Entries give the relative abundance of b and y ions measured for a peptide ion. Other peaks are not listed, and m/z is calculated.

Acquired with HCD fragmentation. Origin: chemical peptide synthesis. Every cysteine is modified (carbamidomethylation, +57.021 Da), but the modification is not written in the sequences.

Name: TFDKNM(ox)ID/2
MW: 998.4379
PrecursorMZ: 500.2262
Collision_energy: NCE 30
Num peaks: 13
134.045 80 y1
247.129 90 y2
249.123 360 b2
364.150 50 b3
377.165 400 b6^2
394.164 40 y3
449.702 40 y7^2
508.207 60 y4
606.288 100 b5
636.302 110 y5
751.329 999 y6
753.324 450 b6
898.398 150 y7

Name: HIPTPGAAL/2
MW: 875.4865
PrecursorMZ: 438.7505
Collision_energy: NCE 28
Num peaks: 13
132.102 719 y1
203.139 549 y2
251.150 460 b2
273.655 30 b5^2
302.166 220 b6^2
337.685 210 b7^2
348.203 20 b3
373.203 150 b8^2
428.250 150 y5
449.251 190 b4
603.325 709 b6
674.362 999 b7
745.399 519 b8

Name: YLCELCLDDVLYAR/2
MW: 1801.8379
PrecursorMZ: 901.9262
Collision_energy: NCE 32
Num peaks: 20
175.119 160 y1
246.156 140 y2
277.155 270 b2
409.219 190 y3
437.185 330 b3
522.303 190 y4
562.774 20 y9^2
566.228 130 b4
621.372 380 y5
679.312 30 b5
736.399 350 y6
763.853 30 y12^2
820.395 20 y13^2
839.343 10 b6
851.426 400 y7
964.510 519 y8
1124.541 999 y9
1237.625 769 y10
1366.667 340 y11
1526.698 310 y12

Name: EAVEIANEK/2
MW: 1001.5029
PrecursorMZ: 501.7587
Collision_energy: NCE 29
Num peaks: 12
147.113 240 y1
201.087 360 b2
276.155 90 y2
300.155 90 b3
390.198 200 y3
401.719 100 y7^2
429.198 20 b4
461.235 789 y4
574.320 829 y5
703.362 999 y6
802.430 390 y7
873.468 70 y8

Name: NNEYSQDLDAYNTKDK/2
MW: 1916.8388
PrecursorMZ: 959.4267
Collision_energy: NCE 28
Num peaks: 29
147.113 60 y1
229.093 769 b2
262.140 190 y2
358.136 999 b3
390.235 130 y3
491.282 170 y4
521.199 200 b4
605.325 280 y5
608.231 70 b5
655.815 20 y11^2
699.331 80 y12^2
736.290 30 b6
768.389 220 y6
780.862 160 y13^2
839.426 390 y7
845.384 160 y14^2
851.317 80 b7
886.374 20 b15^2
902.405 150 y15^2
954.453 360 y8
964.401 40 b8
1067.537 330 y9
1079.428 60 b9
1150.465 40 b10
1182.564 410 y10
1310.622 190 y11
1397.654 689 y12
1560.718 340 y13
1689.760 60 y14